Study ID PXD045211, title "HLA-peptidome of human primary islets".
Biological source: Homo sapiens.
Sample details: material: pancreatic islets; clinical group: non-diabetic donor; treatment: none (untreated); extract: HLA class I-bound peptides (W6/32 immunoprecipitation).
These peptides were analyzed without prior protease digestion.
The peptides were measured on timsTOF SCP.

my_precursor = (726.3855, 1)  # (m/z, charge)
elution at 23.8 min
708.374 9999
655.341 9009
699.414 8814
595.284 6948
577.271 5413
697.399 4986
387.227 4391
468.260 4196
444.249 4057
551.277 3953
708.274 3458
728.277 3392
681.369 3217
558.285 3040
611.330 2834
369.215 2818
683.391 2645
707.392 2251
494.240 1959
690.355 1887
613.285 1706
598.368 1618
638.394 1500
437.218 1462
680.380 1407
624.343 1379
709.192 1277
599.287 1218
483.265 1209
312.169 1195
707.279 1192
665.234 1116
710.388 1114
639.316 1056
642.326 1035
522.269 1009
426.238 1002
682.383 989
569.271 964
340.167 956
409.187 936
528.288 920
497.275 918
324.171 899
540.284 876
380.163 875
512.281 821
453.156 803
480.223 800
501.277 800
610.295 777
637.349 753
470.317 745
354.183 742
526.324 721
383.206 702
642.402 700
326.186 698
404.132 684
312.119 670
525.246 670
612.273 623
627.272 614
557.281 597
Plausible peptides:
#1 APGGGPGTL	confident, 99%
Elemental formula: C31H51N9O11
Cleavages seen: 8 of 8
Precursor neutral mass: 725.378 Da
Matched peaks: y4 = 387.227 | y5 +G = 444.249 | y6 +G = 501.277 | y7 +G = 558.285 | y8 +P = 655.341 | b5 = 340.167 | b6 +P = 437.218 | b7 +G = 494.240 | b8 +T = 595.284 | y4-H2O = 369.215 | y5-H2O = 426.238 | y6-H2O = 483.265 | y7-H2O = 540.284 | y8-H2O = 637.349 | b8-H2O = 577.271 | a5 = 312.169 | prec-H2O = 708.374